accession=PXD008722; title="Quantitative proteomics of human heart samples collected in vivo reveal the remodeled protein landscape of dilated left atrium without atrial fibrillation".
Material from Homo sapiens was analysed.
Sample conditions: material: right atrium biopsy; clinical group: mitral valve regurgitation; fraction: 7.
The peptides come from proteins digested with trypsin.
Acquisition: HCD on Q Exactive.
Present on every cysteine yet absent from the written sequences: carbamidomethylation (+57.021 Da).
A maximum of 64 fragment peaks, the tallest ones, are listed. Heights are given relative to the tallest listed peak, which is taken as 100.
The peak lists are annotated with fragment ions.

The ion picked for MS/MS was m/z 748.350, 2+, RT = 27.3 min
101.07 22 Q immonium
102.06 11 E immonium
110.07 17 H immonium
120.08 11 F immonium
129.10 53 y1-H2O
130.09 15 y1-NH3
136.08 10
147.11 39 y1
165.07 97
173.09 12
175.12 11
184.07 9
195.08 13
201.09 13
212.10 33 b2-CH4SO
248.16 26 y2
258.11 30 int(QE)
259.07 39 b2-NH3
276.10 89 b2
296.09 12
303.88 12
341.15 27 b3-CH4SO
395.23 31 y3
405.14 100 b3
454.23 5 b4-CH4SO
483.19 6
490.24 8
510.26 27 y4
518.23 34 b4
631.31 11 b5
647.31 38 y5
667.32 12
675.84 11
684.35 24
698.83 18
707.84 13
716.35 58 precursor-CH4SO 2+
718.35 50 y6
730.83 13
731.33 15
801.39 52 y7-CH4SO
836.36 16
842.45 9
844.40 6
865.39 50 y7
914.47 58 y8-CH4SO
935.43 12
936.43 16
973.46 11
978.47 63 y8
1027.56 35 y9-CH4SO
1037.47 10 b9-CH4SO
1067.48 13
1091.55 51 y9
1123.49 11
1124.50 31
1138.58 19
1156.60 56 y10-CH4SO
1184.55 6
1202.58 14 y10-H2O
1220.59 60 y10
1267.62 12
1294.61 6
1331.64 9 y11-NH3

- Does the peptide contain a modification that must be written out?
  Yes, it carries oxidation on M1 and oxidation on M6.

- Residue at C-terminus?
  The residue is lysine (K).

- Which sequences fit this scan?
  M(ox)QELLM(ox)AHDFTK
Est. probability: 99%

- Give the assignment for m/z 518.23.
  m/z 518.23 = b4; the first 4 residues (MQEL), charge 1+.

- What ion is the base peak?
  m/z 405.14, ion b3, the first 3 residues (MQE), charge 1+.

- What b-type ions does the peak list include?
  b2, b3, b4 and b5.

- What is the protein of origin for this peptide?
  EH domain-containing protein 2 (EHD2, Q9NZN4), residues 359 to 370.